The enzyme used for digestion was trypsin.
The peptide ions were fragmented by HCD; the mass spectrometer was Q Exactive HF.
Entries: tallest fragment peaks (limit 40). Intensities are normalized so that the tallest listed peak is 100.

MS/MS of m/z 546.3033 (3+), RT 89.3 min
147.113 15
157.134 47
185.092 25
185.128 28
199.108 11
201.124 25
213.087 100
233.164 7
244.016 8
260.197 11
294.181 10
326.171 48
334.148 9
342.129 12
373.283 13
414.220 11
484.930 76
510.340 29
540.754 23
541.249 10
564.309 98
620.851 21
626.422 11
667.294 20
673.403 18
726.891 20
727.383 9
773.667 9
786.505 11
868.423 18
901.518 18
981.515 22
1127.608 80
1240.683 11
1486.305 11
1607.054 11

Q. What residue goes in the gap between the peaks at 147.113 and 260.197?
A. It works out to 113.084, which fits leucine or isoleucine (L/I) (residue mass 113.084).

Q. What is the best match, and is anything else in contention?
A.
- LAPDLPEDLYHLIK (99%)

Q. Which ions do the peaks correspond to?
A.
147.11 y1
157.13 a2
185.09 int. PD-CO
185.13 b2
213.09 int. PD
260.20 y2
326.17 int. PDL
342.13 int. PED
373.28 y3
484.93 y12³⁺
510.34 y4
564.31 y9²⁺
620.85 y10²⁺
667.29 int. PDLPED
673.40 y5
726.89 y12²⁺
901.52 y7
1127.61 y9
1240.68 y10